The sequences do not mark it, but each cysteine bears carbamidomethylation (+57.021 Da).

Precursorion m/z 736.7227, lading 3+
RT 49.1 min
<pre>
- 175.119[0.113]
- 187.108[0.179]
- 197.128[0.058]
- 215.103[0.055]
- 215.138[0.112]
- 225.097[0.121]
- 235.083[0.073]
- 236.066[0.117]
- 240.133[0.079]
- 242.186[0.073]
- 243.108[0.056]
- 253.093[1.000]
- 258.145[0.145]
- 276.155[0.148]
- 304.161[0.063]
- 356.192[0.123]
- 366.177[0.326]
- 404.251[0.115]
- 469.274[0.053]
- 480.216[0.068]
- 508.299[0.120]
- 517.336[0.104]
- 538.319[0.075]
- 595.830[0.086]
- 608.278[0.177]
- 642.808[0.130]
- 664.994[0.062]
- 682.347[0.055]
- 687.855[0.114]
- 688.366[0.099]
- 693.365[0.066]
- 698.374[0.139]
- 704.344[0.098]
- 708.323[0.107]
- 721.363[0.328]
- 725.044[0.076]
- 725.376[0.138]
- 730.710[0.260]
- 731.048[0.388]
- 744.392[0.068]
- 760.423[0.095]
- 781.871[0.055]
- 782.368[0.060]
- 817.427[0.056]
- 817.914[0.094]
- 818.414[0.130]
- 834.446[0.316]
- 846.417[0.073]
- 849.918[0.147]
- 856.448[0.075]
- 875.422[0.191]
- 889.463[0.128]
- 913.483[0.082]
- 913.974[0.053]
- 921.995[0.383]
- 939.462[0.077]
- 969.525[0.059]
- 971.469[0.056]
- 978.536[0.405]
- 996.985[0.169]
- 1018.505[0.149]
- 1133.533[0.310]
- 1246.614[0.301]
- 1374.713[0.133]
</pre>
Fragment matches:
mz,ion
276.155,y2 +EK
404.251,y3 +K
517.336,y4 +L
760.423,y6 +NE
889.463,y7 +E
1018.505,y8 +E
1133.533,y9 +D
1246.614,y10 +L
1374.713,y11 +K
687.855,y11^2
921.995,y15^2
978.536,y16^2 +I
253.093,b2 +DH
366.177,b3 +I
480.216,b4 +N
608.278,b5 +Q
721.363,b6 +L
834.446,b7 +L
538.319,b9^2 +KL
595.830,b10^2 +D
846.417,b14^2
258.145,y2-H2O
913.483,y15-NH3^2
969.525,y16-H2O^2
235.083,b2-H2O
817.427,b7-NH3
225.097,a2
693.365,a6
731.048,parent-NH3^3
242.186,internal LK
243.108,internal NQ
356.192,internal INQ
469.274,internal INQL
Candidates, best first:
1. DHINQLLKLDEENELKEK [99%]
Chemical formula: C95H158N26O34; Error: +1.3 ppm; Bonds covered: 14 of 17; Precursor neutral mass: 2207.146 Da

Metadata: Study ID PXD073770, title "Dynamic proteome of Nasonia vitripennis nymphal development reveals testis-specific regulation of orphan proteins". The sample derives from Nasonia vitripennis. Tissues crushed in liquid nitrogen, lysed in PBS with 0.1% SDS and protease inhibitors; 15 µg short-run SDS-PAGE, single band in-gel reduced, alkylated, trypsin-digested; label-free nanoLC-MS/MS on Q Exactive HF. Proteins were proteolysed with trypsin. Mass spectrometer used: Q Exactive HF.